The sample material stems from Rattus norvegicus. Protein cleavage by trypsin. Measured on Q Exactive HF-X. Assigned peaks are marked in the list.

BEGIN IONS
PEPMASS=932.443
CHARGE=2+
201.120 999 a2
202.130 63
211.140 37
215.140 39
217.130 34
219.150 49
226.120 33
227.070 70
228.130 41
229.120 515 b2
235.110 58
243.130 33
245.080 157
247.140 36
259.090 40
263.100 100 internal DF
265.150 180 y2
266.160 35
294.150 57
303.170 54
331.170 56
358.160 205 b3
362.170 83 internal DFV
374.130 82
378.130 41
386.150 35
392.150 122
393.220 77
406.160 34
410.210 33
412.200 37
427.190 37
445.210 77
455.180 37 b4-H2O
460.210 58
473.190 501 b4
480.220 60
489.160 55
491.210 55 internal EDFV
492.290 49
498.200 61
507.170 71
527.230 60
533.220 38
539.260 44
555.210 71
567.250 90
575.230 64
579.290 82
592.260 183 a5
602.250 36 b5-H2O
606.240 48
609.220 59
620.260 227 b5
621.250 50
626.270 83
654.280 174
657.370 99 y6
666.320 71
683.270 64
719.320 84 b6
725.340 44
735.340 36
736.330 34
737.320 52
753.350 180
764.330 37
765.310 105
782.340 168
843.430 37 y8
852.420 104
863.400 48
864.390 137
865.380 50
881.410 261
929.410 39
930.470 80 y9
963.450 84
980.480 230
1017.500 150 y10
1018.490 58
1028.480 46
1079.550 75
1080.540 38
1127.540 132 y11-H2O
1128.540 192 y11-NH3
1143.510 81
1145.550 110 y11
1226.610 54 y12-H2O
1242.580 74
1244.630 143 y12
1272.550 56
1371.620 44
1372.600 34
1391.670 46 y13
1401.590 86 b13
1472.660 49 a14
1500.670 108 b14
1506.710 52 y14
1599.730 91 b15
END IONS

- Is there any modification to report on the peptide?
  Modifications to report: none.

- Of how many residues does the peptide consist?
  Number of residues: 17.

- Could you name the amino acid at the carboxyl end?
  Phenylalanine, i.e. F.

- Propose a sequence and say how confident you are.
  DIEDFVQSSGEHGVVVF
Posterior probability: 99%
Not ruled out: none

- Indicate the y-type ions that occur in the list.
  y2, y6, y8, y9, y10, y11, y12, y13 and y14.

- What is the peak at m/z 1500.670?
  You are looking at b14 at m/z 1500.670, which corresponds to the first 14 residues (DIEDFVQSSGEHGV), charge 1+.